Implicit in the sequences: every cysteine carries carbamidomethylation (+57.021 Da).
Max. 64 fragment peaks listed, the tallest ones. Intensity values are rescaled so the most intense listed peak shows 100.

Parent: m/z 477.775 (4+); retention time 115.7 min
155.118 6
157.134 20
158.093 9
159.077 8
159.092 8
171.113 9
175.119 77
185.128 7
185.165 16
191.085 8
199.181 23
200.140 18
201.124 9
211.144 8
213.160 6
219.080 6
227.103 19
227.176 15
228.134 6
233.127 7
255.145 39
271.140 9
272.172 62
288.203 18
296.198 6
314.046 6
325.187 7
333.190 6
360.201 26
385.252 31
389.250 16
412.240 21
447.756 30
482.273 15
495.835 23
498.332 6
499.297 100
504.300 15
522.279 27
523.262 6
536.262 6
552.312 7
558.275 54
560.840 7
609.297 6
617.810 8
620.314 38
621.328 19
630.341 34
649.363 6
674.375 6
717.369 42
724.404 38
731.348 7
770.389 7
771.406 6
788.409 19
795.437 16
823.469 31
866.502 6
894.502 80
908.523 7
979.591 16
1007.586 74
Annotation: 175.119 is y1; 272.172 is y2; 385.252 is y3; 499.297 is y4; 630.341 is y5; 717.369 is y6; 788.409 is y7; 213.160 is b2; 724.404 is b6; 823.469 is b7; 412.240 is b7++; 894.502 is b8; 447.756 is b8++; 1007.586 is b9; 504.300 is b9++; 560.840 is b10++; 158.093 is y1-NH3; 255.145 is y2-NH3; 482.273 is y4-NH3; 770.389 is y7-H2O; 185.165 is a2; 979.591 is a9; 157.134 is int AL-CO; 159.077 is int AS; 171.113 is int VA; 185.128 is int AL; 191.085 is int SM-CO; 199.181 is int LL-CO; 200.140 is int NI-CO; 211.144 is int IP; 219.080 is int SM; 227.103 is int PE; 227.176 is int LL; 228.134 is int NI; 325.187 is int NIP
Likeliest peptide: VLRPEEVALLASMNIPR (medium) or ILRPEDVALLASMNIPR (very low)
More than one peptide fits the precursor and some of the fragments.
Measured neutral mass: 1907.071 Da

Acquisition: The study covers Alteromonas macleodii and Ruegeria pomeroyi DSS-3. Experimental condition: strain: DSS-3; material: cells; medium: glucose + acetate. enzyme=trypsin. MS used: Orbitrap Fusion.